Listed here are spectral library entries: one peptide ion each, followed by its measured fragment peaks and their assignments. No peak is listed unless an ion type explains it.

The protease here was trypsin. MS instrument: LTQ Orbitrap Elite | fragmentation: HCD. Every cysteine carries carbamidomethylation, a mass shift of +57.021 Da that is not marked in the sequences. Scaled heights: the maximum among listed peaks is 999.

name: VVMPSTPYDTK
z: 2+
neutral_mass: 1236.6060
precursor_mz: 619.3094
ms2:
  129.102: 68  # y1-H2O
  130.086: 41  # y1-NH3
  136.075: 22  # immonium Y
  147.112: 150  # y1
  171.149: 452  # a2
  185.091: 19  # int. PS
  199.144: 553  # b2
  201.105: 16  # int. MP-CO
  229.099: 22  # int. MP
  248.160: 125  # y2
  268.129: 39  # int. PST-H2O
  286.139: 24  # int. PST
  330.185: 34  # b3
  353.671: 27  # y6-H2O++
  363.188: 25  # y3
  376.149: 41  # int. PYD
  417.179: 19  # int. MPST
  445.716: 19  # y8-H2O++
  454.720: 295  # y8++
  477.199: 23  # int. TPYD
  520.240: 118  # y9++
  605.290: 22  # y5-H2O
  623.302: 323  # y5
  661.282: 100  # int. PSTPYD
  706.336: 24  # y6-H2O
  724.351: 100  # y6
  811.381: 170  # y7
  890.426: 59  # y8-H2O
  908.433: 999  # y8
  1021.457: 28  # y9-H2O
  1039.474: 309  # y9
  1138.549: 25  # y10
Confidence: almost certain, 99%

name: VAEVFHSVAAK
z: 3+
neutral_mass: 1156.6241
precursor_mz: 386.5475
ms2:
  120.080: 231  # immonium F
  129.102: 530  # y1-H2O
  130.085: 259  # y1-NH3
  143.117: 999  # a2
  147.113: 436  # y1
  171.112: 656  # b2
  201.123: 364  # y2-NH3
  218.148: 172  # y2
  289.186: 101  # y3
  300.153: 133  # b3
  306.676: 117  # y6++
  380.211: 134  # y7++
  388.255: 665  # y4
  429.742: 161  # y8++
  475.287: 372  # y5
  485.262: 146  # y9-H2O++
  612.349: 368  # y6
  759.414: 405  # y7
  858.480: 147  # y8
Confidence: almost certain, 99%

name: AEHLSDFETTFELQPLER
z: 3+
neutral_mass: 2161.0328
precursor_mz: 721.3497
ms2:
  120.081: 999  # immonium F
  173.127: 109  # int. LS-CO
  175.118: 205  # y1
  201.122: 150  # int. LS
  226.118: 109  # b4++
  231.113: 107  # int. TF-H2O
  242.149: 127  # int. LQ
  249.122: 199  # int. TF
  277.116: 199  # int. FE
  514.298: 969  # y4
  557.243: 188  # b10-H2O++
  625.329: 124  # y5-NH3
  642.353: 380  # y5
  653.288: 166  # b6
  755.443: 551  # y6
  800.363: 149  # b7
  884.479: 489  # y7
  929.400: 179  # b8
  1012.433: 168  # b9-H2O
  1031.556: 363  # y8
  1113.478: 213  # b10-H2O
  1131.485: 110  # b10
  1407.592: 155  # b12
Confidence: almost certain, 99%

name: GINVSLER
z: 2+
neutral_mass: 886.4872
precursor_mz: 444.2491
ms2:
  143.118: 804  # a2
  169.097: 25  # int. VS-H2O
  171.112: 176  # b2
  175.119: 157  # y1
  186.123: 166  # int. NV-CO
  187.106: 38  # int. VS
  214.118: 46  # int. NV
  285.155: 209  # b3
  287.134: 30  # y2-NH3
  304.161: 38  # y2
  417.245: 106  # y3
  435.245: 47  # parent-H2O++
  487.252: 29  # y4-NH3
  504.277: 733  # y4
  603.345: 287  # y5
  699.371: 26  # y6-H2O
  700.361: 194  # y6-NH3
  717.388: 999  # y6
Confidence: almost certain, 99%

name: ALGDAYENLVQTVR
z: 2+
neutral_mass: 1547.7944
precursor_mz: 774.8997
ms2:
  136.075: 551  # immonium Y
  157.133: 769  # a2
  173.127: 181  # int. TV-CO
  175.118: 266  # y1
  185.128: 346  # b2
  201.122: 89  # int. TV
  242.148: 135  # b3
  244.091: 122  # int. EN
  286.140: 179  # int. LGD
  357.174: 163  # b4
  375.235: 174  # y3
  400.218: 152  # a5
  428.214: 124  # b5
  478.190: 83  # int. AYEN
  503.294: 490  # y4
  602.362: 446  # y5
  829.486: 669  # y7
  941.507: 102  # y8-NH3
  947.438: 98  # b9
  958.529: 999  # y8
  1104.550: 119  # y9-NH3
  1121.590: 948  # y9
  1192.630: 404  # y10
  1307.657: 188  # y11
  1364.673: 729  # y12
Confidence: almost certain, 99%